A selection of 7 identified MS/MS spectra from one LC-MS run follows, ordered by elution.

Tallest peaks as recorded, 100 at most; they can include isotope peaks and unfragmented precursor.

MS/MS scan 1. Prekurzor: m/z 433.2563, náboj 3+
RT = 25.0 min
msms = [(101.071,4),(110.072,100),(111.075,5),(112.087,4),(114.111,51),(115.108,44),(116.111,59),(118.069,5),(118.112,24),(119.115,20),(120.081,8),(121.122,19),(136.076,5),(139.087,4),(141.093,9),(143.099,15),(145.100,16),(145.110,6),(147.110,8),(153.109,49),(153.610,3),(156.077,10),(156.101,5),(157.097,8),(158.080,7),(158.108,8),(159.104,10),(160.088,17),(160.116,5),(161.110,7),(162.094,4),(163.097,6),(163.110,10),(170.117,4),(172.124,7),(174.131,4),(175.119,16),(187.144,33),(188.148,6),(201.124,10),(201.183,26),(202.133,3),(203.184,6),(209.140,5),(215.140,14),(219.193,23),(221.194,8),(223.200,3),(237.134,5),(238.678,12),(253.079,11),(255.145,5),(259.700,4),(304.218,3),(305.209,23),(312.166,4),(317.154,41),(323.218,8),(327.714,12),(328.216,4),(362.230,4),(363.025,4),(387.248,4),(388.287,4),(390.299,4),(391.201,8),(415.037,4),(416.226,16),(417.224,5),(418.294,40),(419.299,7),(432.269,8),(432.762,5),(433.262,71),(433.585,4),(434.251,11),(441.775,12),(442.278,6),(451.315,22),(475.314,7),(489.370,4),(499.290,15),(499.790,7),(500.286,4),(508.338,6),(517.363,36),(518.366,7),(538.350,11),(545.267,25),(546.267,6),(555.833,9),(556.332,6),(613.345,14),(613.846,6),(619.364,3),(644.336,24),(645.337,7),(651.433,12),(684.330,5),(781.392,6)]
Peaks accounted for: {"110.07": "Imm-H", "111.08": "Imm-H isotope", "112.09": "Imm-R-NH3", "114.11": "reporter ion", "115.11": "reporter ion", "116.11": "reporter ion", "118.11": "reporter ion", "119.12": "reporter ion", "121.12": "reporter ion", "175.12": "y1", "255.15": "y2-NH3", "305.21": "tag ion", "312.17": "y3-NH3", "327.71": "b3²⁺", "328.22": "b3²⁺ isotope", "390.30": "a1", "391.20": "y7²⁺", "416.23": "y4", "418.29": "b1", "419.30": "b1 isotope", "441.78": "b5²⁺", "442.28": "b5²⁺ isotope", "489.37": "a2", "517.36": "b2", "518.37": "b2 isotope", "545.27": "y5", "546.27": "y5 isotope", "644.34": "y6", "645.34": "y6 isotope", "781.39": "y7"}
Rank 1: (itraq8)-LVHVESGPR
Probability correct: 99%
Modifications: an iTRAQ 8-plex tag on the N-terminus
Share of listed intensity explained: 45%
Measured neutral mass: 1296.747 Da
Residues the ladder does not order: S6-P8

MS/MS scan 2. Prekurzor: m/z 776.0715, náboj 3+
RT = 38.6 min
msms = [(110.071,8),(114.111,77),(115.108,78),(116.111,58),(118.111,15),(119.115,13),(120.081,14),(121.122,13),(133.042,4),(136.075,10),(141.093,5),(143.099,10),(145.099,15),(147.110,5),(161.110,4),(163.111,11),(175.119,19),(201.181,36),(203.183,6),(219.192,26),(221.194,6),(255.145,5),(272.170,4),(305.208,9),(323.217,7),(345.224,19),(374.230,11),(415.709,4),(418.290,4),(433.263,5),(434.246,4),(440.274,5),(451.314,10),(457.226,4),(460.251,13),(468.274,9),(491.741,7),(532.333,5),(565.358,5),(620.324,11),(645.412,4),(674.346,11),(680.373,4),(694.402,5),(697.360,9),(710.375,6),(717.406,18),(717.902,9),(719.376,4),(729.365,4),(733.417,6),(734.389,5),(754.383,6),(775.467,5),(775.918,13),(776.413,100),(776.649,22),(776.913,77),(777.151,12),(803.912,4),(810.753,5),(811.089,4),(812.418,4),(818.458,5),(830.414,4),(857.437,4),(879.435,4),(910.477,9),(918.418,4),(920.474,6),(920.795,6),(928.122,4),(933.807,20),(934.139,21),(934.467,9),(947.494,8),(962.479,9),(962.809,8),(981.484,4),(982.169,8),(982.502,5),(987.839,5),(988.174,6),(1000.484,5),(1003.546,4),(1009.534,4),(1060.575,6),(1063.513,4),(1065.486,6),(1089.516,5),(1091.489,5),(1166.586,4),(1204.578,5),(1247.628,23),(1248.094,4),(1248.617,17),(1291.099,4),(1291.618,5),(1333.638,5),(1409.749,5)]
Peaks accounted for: {"114.11": "reporter ion", "115.11": "reporter ion", "116.11": "reporter ion", "118.11": "reporter ion", "119.12": "reporter ion", "121.12": "reporter ion", "133.04": "Imm-C(cam)", "136.08": "Imm-Y", "305.21": "tag ion", "451.31": "y1", "565.36": "y2", "694.40": "y3", "729.37": "b4", "812.42": "b5-H2O", "830.41": "b5", "910.48": "y5", "1009.53": "y6", "1091.49": "b7", "1204.58": "b8"}
Rank 1: (itraq8)-SSSYTTC(cam)LLVSEENK(itraq8)
Probability correct: 90%
Modifications: an iTRAQ 8-plex tag on the N-terminus, carbamidomethylation on C7 and an iTRAQ 8-plex tag on K15
Share of listed intensity explained: 28%
Measured neutral mass: 2325.193 Da
Residues the ladder does not order: S1-Y4, T6-C7, S11-E12

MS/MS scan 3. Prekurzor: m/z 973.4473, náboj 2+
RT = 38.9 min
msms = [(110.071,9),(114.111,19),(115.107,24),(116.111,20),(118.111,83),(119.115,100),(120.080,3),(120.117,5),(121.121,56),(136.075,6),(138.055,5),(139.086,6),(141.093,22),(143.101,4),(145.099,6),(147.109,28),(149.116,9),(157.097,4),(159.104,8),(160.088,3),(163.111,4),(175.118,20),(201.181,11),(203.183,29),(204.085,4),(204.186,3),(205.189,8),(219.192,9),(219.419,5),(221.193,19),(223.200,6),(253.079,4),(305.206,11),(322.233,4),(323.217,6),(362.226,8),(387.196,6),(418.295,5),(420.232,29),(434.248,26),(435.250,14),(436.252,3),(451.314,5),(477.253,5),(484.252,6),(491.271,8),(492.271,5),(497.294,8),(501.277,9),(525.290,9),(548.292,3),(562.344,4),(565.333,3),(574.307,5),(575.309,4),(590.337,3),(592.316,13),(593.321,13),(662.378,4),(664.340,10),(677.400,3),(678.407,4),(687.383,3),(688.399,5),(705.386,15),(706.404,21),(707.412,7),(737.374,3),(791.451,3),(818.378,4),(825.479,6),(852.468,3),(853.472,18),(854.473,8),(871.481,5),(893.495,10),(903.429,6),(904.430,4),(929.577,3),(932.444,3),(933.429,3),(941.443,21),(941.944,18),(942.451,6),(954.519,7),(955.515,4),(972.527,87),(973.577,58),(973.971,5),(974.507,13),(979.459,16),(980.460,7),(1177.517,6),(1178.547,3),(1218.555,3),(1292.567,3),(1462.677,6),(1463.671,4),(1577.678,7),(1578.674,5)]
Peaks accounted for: {"114.11": "reporter ion", "115.11": "reporter ion", "116.11": "reporter ion", "118.11": "reporter ion", "119.12": "reporter ion", "120.12": "reporter ion", "121.12": "reporter ion", "136.08": "Imm-Y", "175.12": "y1", "387.20": "y3-NH3", "420.23": "b1", "477.25": "b2", "484.25": "y4-NH3", "501.28": "y4", "562.34": "a3", "590.34": "b3", "664.34": "y5", "903.43": "b6-CH4SO", "904.43": "b6-CH4SO isotope", "941.44": "parent-CH4SO²⁺", "941.94": "parent-CH4SO²⁺ isotope", "942.45": "parent-CH4SO²⁺ 2nd isotope", "979.46": "y7", "980.46": "y7 isotope", "1177.52": "y9-CH4SO", "1218.56": "b8-CH4SO"}
Rank 1: (itraq8)-DGLDM(ox)DWEYPTQR
Probability correct: 99%
Modifications: an iTRAQ 8-plex tag on the N-terminus and oxidation on M5
Share of listed intensity explained: 41%
Measured neutral mass: 1944.880 Da
Residues the ladder does not order: D4-D6, W7-E8, P10-Q12

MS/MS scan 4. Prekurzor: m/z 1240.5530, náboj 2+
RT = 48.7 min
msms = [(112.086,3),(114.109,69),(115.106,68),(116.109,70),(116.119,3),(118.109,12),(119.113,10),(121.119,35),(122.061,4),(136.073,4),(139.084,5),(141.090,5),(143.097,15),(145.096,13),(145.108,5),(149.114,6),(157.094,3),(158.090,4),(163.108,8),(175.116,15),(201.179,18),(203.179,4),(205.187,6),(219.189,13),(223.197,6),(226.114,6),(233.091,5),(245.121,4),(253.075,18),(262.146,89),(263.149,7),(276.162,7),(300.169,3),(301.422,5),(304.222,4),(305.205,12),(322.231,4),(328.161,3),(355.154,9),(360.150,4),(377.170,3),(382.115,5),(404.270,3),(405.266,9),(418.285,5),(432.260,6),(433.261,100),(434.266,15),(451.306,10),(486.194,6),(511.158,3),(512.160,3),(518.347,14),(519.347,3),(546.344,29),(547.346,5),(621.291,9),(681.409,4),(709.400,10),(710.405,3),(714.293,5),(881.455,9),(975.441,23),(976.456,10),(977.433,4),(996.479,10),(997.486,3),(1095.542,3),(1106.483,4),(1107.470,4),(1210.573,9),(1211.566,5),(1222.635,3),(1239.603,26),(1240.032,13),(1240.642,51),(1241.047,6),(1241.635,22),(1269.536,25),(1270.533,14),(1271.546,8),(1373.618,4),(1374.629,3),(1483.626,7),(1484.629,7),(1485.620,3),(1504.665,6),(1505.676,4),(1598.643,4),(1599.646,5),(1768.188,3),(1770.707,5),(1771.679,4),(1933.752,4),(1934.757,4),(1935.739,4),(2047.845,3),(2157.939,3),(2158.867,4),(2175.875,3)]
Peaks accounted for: {"112.09": "Imm-R-NH3", "114.11": "reporter ion", "115.11": "reporter ion", "116.11": "reporter ion", "116.12": "reporter ion", "118.11": "reporter ion", "119.11": "reporter ion", "121.12": "reporter ion", "136.07": "Imm-Y", "158.09": "y1-NH3", "175.12": "y1", "245.12": "y2-NH3", "262.15": "y2", "263.15": "y2 isotope", "360.15": "y3-NH3", "377.17": "y3", "405.27": "a1", "433.26": "b1", "434.27": "b1 isotope", "518.35": "a2", "519.35": "a2 isotope", "546.34": "b2", "547.35": "b2 isotope", "621.29": "y5", "681.41": "a3", "709.40": "b3", "710.41": "b3 isotope", "881.46": "b5", "996.48": "b6", "997.49": "b6 isotope", "1095.54": "b7", "1107.47": "y9", "1210.57": "b8", "1211.57": "b8 isotope", "1373.62": "b9", "1374.63": "b9 isotope", "1484.63": "y12", "1485.62": "y12 isotope", "1504.67": "b10", "1505.68": "b10 isotope", "1599.65": "y13", "1771.68": "y15", "2047.85": "y17"}
Rank 1: (itraq8)-QIYGN(deam)DVDYMPQ(deam)EMLDSR
Probability correct: 90%
Modifications: an iTRAQ 8-plex tag on the N-terminus, deamidation on N5 and deamidation on Q12
Share of listed intensity explained: 59%
Measured neutral mass: 2479.091 Da
Residues the ladder does not order: G4-N5, P11-E13, M14-L15

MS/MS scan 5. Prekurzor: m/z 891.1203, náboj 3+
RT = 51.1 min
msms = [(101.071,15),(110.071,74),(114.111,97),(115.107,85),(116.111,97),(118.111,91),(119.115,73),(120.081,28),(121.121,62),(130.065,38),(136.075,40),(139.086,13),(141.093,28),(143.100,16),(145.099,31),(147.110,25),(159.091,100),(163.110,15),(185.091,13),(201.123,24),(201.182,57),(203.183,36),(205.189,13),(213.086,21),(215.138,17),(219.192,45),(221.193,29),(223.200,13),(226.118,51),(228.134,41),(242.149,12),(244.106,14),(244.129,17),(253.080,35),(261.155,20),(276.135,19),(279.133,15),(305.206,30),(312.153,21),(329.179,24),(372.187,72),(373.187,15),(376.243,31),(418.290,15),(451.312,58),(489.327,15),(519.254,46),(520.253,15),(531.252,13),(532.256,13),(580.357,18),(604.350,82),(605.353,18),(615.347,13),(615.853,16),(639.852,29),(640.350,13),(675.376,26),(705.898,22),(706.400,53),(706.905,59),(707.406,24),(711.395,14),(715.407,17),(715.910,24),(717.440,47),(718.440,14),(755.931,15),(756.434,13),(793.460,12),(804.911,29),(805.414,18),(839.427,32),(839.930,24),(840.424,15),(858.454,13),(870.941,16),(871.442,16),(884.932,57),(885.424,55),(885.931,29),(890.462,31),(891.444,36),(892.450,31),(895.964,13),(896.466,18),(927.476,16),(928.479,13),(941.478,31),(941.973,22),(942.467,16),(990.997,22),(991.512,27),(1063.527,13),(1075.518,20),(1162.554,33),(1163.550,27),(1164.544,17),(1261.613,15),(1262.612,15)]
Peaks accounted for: {"101.07": "Imm-Q", "110.07": "Imm-H", "114.11": "reporter ion", "115.11": "reporter ion", "116.11": "reporter ion", "118.11": "reporter ion", "119.12": "reporter ion", "121.12": "reporter ion", "159.09": "Imm-W", "215.14": "y2-H2O", "226.12": "internal VSG-H2O", "242.15": "internal GAL", "244.13": "internal VSG", "373.19": "internal C(cam)IV", "376.24": "b1", "489.33": "b2", "604.35": "b3", "605.35": "b3 isotope", "639.85": "b10²⁺", "640.35": "b10²⁺ isotope", "675.38": "b11²⁺", "717.44": "b4", "718.44": "b4 isotope", "804.91": "b14²⁺", "805.41": "b14²⁺ isotope", "884.93": "b15²⁺", "941.48": "b16²⁺", "941.97": "b16²⁺ isotope", "942.47": "b16²⁺ 2nd isotope", "991.00": "b17²⁺", "1063.53": "y10"}
Rank 1: (itraq8)-AIDIPAQGHAASGDC(cam)IVSGWGALT
Probability correct: 90%
Modifications: an iTRAQ 8-plex tag on the N-terminus and carbamidomethylation on C15
Share of listed intensity explained: 43%
Measured neutral mass: 2670.339 Da
Residues the ladder does not order: P5-A10, S12-D14, S18-T24

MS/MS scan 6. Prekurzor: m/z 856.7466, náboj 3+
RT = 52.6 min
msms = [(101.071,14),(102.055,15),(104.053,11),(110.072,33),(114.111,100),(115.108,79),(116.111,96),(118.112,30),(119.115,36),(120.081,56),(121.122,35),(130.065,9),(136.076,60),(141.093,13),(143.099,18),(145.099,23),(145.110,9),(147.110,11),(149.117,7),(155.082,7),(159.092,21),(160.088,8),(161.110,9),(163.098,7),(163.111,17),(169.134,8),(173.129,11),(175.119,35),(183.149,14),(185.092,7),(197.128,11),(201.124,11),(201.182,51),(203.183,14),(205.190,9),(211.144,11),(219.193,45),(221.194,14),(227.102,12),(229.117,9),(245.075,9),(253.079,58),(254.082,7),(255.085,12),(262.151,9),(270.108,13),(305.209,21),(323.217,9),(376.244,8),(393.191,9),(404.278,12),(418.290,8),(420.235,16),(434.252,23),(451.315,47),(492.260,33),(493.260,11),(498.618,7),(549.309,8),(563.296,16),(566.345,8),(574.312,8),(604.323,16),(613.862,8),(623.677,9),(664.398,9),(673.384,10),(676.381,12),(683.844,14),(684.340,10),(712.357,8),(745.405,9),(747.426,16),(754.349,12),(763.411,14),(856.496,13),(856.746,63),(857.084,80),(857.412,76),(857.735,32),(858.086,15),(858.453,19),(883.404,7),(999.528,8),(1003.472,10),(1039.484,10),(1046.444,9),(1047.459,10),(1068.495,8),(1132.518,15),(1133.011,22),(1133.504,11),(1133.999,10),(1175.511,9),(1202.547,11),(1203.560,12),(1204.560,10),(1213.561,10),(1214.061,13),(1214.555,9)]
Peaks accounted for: {"101.07": "Imm-Q", "102.06": "Imm-E", "104.05": "Imm-M", "114.11": "reporter ion", "115.11": "reporter ion", "116.11": "reporter ion", "118.11": "reporter ion", "119.12": "reporter ion", "121.12": "reporter ion", "136.08": "Imm-Y", "175.12": "y1", "262.15": "y2", "393.19": "y3", "434.25": "b1", "492.26": "y4", "493.26": "y4 isotope", "563.30": "b2", "676.38": "b3", "745.41": "b4-H2O", "754.35": "y6", "763.41": "b4", "856.75": "parent³⁺", "857.08": "parent³⁺ isotope", "857.41": "parent³⁺ 2nd isotope", "883.40": "y7", "1003.47": "y18²⁺", "1046.44": "y8", "1202.55": "y10", "1203.56": "y10 isotope", "1204.56": "y10 2nd isotope"}
Rank 1: (itraq8)-EELSPLAGQDGVYEFDVMSR with a sodium ion in place of a proton (+21.982 Da); the site is not settled
Probability correct: 90%
Measured neutral mass: 2567.218 Da

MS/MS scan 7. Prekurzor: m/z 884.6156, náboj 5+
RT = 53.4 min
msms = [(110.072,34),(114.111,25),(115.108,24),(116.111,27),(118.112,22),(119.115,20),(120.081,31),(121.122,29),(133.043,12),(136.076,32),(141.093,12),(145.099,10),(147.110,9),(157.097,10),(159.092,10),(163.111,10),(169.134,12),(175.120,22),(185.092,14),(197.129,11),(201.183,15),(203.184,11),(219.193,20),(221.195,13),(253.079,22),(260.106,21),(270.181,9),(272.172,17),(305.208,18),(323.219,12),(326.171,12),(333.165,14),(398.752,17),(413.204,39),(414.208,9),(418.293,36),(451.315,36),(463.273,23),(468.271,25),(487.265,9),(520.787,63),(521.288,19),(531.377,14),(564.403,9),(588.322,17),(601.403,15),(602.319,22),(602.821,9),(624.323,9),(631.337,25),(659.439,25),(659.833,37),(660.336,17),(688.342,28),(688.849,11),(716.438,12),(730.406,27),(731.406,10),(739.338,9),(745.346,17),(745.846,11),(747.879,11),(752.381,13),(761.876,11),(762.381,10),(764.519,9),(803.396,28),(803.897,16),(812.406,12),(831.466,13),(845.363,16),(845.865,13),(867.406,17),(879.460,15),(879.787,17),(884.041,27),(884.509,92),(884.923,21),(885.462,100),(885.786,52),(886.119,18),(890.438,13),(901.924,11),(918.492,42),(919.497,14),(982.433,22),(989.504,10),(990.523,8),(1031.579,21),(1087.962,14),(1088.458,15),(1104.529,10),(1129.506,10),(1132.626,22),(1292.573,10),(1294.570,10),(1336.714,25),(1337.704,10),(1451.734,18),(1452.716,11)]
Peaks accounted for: {"110.07": "Imm-H", "114.11": "reporter ion", "115.11": "reporter ion", "116.11": "reporter ion", "118.11": "reporter ion", "119.12": "reporter ion", "121.12": "reporter ion", "133.04": "Imm-C(cam)", "136.08": "Imm-Y", "175.12": "y1", "270.18": "internal GVL", "272.17": "y2", "326.17": "internal IDP", "413.20": "internal PSID", "414.21": "internal PSID isotope", "468.27": "b1", "487.27": "y4", "624.32": "y5", "631.34": "b2", "730.41": "b3", "731.41": "b3 isotope", "739.34": "y12²⁺", "752.38": "y6", "845.36": "y14²⁺", "845.87": "y14²⁺ isotope", "867.41": "y7", "890.44": "b4", "982.43": "y8", "989.50": "b5", "1087.96": "y18²⁺", "1088.46": "y18²⁺ isotope", "1104.53": "b6", "1129.51": "y9", "1292.57": "y10"}
Rank 1: (itraq8)-YYVC(cam)VDTSGTGVLLPSIDPVEC(cam)PDGQYFN(deam)DQHTNPR
Probability correct: 98%
Modifications: an iTRAQ 8-plex tag on the N-terminus, carbamidomethylation on C4, carbamidomethylation on C22 and deamidation on N29
Share of listed intensity explained: 31%
Measured neutral mass: 4418.042 Da
Residues the ladder does not order: T7-D18, P19-C22, P23-D24, G25-Q26, T33-N34

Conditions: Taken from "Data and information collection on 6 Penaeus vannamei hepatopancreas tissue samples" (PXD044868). Organism(s): Penaeus vannamei. Conditions of this sample: material: hepatopancreas; treatment: white spot syndrome virus infection; time: 12 h post infection. Protease: trypsin. Spectra were acquired on Q Exactive HF.